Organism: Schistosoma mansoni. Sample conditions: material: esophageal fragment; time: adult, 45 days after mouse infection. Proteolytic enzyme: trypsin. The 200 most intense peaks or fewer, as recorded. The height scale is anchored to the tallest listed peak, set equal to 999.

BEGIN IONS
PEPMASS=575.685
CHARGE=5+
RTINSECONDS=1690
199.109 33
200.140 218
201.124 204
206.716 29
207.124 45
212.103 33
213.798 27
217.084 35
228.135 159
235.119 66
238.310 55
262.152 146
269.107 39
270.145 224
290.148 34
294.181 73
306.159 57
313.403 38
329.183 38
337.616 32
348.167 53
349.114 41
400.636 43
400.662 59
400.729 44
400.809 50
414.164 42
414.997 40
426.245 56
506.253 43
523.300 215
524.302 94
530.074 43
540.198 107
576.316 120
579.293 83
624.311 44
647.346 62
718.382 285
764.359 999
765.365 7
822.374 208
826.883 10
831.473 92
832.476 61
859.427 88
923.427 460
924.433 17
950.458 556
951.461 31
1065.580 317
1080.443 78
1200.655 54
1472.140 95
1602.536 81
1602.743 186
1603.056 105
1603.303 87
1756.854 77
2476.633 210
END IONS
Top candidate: SASPNSDKKQPADPEEQPHLASANLSR
Chance of being right: 60%
Neutral mass: 2873.389 Da
Fragment ions:
y2+ 262.152
y6+ 647.346
y7+ 718.382
y8+ 831.473
y8+ isotope 832.476
y10+ 1065.580
Another precursor seems to contribute: NLTDQGIM[Oxidation]SR/2 at m/z 575.78, with b2+ 228.135, b3+ 329.183, y5+ 579.293, y7+ 822.374, y8+ 923.427